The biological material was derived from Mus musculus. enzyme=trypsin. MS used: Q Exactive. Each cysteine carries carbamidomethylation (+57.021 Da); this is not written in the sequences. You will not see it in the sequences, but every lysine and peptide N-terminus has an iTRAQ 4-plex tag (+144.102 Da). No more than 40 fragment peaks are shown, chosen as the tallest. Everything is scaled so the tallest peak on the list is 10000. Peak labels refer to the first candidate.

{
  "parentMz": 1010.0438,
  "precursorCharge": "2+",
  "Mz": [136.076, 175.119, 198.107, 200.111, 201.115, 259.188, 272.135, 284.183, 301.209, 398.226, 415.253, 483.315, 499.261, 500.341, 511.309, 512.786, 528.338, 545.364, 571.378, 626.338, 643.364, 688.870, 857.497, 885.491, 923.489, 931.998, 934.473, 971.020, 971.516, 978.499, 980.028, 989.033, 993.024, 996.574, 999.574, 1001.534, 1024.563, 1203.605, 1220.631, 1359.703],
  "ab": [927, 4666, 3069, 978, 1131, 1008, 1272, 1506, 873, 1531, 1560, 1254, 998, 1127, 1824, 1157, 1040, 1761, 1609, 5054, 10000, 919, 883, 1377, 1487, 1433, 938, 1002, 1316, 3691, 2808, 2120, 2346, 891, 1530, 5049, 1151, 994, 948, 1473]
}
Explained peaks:
175.119 y1 +R
978.499 y8
688.870 y11 2+ +IER
301.209 b1 +R
415.253 b2 +N
528.338 b3 +L
643.364 b4 +D
885.491 b6 +IE
272.135 y2-NH3
499.261 y4-NH3
1359.703 y11-NH3
398.226 b2-NH3
511.309 b3-NH3
626.338 b4-NH3
1024.563 b7-NH3
512.786 b7-NH3 2+
500.341 a3
857.497 a6
1001.534 p-NH3 2+
136.076 immonium Y
Shortlist:
#1 RNLDIERPTYTNLNR (prob. 0.99)
Monoisotopic mass: 2018.0779 Da
Share of listed intensity explained: 61%
Measured neutral mass: 2018.073 Da
Residues whose order the peaks leave open: I5-E6, P8-N14